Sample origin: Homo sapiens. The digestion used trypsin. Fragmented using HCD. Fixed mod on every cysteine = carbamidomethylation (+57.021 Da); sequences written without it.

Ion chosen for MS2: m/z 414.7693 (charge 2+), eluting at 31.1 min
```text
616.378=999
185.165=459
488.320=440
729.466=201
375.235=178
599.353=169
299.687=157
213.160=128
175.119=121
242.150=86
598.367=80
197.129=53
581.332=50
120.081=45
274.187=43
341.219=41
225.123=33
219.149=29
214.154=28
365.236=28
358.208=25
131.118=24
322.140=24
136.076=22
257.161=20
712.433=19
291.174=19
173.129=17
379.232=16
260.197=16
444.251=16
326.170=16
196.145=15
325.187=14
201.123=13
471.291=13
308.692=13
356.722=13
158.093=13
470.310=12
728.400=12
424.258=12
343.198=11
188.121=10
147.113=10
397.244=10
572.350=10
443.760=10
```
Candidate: VLQLTVR
Assignment confidence: 99%
Alternatives: none found
Mods: none
Monoisotopic mass: 827.5229 Da
Precursor error: +1.4 ppm
Source protein: Coiled-coil domain-containing protein 89 (CCDC89, Q8N998)
Taxon: Homo sapiens
Neutral mass: 827.524 Da
Ions assigned:
- 158.093: y1-NH3+
- 173.129: int(TV-CO)
- 175.119: y1+
- 185.165: a2+
- 201.123: int(TV)
- 213.160: b2+
- 214.154: int(LQ-CO)
- 242.150: int(LQ)
- 257.161: y2-NH3+
- 274.187: y2+
- 299.687: y5-H2O++
- 308.692: y5++
- 325.187: int(QLT-H2O)
- 341.219: b3+
- 343.198: int(QLT)
- 356.722: y6-NH3++
- 358.208: y3-NH3+
- 365.236: y6++
- 375.235: y3+
- 470.310: y4-H2O+
- 471.291: y4-NH3+
- 488.320: y4+
- 598.367: y5-H2O+
- 599.353: y5-NH3+
- 616.378: y5+
- 712.433: y6-NH3+
- 729.466: y6+